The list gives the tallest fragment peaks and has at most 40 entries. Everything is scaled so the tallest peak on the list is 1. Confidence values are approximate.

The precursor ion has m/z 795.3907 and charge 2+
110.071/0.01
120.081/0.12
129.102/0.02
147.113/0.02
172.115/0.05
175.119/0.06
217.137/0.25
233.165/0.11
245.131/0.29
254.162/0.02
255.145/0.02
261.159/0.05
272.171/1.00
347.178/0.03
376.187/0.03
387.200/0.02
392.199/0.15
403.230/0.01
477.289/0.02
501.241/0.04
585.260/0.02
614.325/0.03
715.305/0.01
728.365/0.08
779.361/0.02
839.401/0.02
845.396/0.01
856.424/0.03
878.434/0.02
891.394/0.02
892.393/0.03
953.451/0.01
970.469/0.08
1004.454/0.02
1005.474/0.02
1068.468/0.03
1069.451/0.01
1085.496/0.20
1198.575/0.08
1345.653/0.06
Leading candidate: MLFIDNQNINDPR - secure
Chemical formula: C68H108N20O22S
Calculated monoisotopic mass: 1588.7668 Da
Precursor mass error: +0.0 ppm
Bonds covered: 11 of 12
Organism: Bacillus atrophaeus
Precursor neutral mass: 1588.767 Da
Peak annotations: immonium F = 120.081, y(1) = 175.119, a(2) = 217.137, int LF-CO = 233.165, b(2) = 245.131, y(2)-H2O = 254.162, y(2)-NH3 = 255.145, int LF = 261.159, y(2) = 272.171, int FID = 376.187, y(3) = 387.200, b(3) = 392.199, y(4) = 501.241, y(5) = 614.325, y(6) = 728.365, y(7)-NH3 = 839.401, y(7) = 856.424, y(8)-NH3 = 953.451, y(8) = 970.469, y(9)-NH3 = 1068.468, y(9) = 1085.496, y(10) = 1198.575, y(11) = 1345.653

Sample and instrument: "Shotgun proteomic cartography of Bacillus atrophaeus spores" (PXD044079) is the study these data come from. Species of origin: Bacillus atrophaeus ATCC 9372. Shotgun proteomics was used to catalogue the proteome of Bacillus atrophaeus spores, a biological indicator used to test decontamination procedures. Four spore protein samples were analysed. Recorded for this sample: strain: ATCC 9372; material: spores; extract: SDS-PAGE single band, trypsin digest. Cleaved with trypsin. Instrument for these spectra: Q Exactive HF.